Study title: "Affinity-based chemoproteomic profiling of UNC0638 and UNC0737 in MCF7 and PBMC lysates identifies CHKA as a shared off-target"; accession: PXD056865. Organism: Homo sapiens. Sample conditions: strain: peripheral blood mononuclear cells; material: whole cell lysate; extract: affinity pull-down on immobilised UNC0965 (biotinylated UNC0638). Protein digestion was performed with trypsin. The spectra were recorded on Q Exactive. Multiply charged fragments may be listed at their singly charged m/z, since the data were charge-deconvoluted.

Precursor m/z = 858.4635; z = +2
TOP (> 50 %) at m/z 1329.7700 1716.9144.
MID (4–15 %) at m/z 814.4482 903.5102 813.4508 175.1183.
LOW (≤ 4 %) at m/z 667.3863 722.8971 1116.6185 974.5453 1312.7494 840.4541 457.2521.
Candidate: AAEDPVAAAPRPLPAGGR - 90%
Formula: C74H122N24O23 | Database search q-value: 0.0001 | Protein match: Alpha-L-iduronidase (IDUA, P35475) | Protein positions: 506-523 | Protein's organism: Homo sapiens | Residues whose order the peaks leave open: A1-E3, P5-R11, P12-L13, P14-G17
Explained peaks: y1 = 175.1183 | y5 = 457.2521 | y7 = 667.3863 | y15^2 = 722.8971 | y9-17 = 903.5102 | y10-17 = 974.5453 | y12-17 = 1116.6185 | y14-17 = 1312.7494 | y14 = 1329.7700